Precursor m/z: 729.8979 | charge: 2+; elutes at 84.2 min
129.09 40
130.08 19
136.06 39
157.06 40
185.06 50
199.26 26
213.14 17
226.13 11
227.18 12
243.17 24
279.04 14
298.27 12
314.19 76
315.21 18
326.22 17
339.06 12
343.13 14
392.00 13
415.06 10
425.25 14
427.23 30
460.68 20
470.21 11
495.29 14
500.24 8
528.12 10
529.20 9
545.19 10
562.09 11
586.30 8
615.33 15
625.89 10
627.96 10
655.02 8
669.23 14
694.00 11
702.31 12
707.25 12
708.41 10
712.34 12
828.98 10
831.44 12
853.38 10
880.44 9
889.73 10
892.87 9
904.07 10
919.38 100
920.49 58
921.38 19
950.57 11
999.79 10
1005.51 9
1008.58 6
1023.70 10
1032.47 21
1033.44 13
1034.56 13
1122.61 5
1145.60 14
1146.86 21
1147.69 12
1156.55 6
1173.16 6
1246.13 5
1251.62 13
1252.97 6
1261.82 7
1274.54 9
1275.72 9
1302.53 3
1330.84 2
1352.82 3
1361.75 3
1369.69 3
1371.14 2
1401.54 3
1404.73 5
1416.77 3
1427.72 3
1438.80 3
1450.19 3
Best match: ALEILPDLVCSSAK
Reliability: 0.99
Mods: none
Molecular formula: C64H111N15O21S
Cleavages seen: 6 of 13
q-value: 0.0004
Observed mass: 1457.781 Da
Residues whose order the peaks leave open: A1-L2, P6-D7, L8-V9, C10-K14
Fragment matches:
- y1-H2O, 129.09
- a2, 157.06
- b2, 185.06
- b3, 314.19
- b4, 427.23
- y5, 495.29
- y7, 707.25
- y9, 919.38
- y9 13C, 920.49
- y10, 1032.47
- y10 13C, 1033.44
- y11, 1145.60
- y12, 1274.54
- y13-H2O, 1369.69

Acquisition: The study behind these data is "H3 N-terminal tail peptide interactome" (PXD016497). Species: Xenopus laevis. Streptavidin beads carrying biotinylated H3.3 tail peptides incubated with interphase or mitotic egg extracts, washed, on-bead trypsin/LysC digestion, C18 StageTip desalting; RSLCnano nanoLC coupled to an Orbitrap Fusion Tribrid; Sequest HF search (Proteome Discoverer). The sample: material: egg extract; extract: biotinylated H3.3 N-terminal tail peptide pull-down, streptavidin beads. Digestion: trypsin. Fragmentation mode: HCD. Fragment masses are of low resolution, good to about 0.5 m/z.